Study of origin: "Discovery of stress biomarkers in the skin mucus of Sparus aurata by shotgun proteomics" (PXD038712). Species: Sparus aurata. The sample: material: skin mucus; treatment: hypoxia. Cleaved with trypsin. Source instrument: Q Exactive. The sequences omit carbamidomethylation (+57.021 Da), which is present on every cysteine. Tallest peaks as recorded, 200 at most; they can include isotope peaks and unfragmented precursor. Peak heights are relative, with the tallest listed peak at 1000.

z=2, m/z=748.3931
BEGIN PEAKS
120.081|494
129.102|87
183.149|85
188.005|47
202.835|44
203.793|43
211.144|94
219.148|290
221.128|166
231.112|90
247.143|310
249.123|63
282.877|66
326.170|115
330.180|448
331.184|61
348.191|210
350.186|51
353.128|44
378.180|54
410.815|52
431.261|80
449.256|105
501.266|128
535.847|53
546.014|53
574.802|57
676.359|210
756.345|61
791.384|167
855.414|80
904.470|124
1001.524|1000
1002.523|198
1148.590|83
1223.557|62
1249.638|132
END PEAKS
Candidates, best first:
1. VFTFPLDSGTANVK (prob. 0.99)
Monoisotopic mass: 1494.7718 Da; Matched intensity: 85%; Protein match: Pentraxin family member (LOC115570704, A0A671V938); Organism: Sparus aurata; Observed mass: 1494.772 Da; Residues whose order the peaks leave open: V1-F2, S8-T10, A11-K14
Peak labels: 120.081 imm(F) | 129.102 y1-H2O | 183.149 int. PL-CO | 211.144 int. PL | 219.148 a2 | 221.128 int. FT-CO | 231.112 int. FT-H2O | 247.143 b2 | 249.123 int. FT | 326.170 int. PLD | 330.180 b3-H2O | 331.184 b3-H2O iso1 | 348.191 b3 | 431.261 y4 | 501.266 y10^2 | 574.802 y11^2 | 676.359 y7 | 791.384 y8 | 904.470 y9 | 1001.524 y10 | 1002.523 y10 iso1 | 1148.590 y11 | 1249.638 y12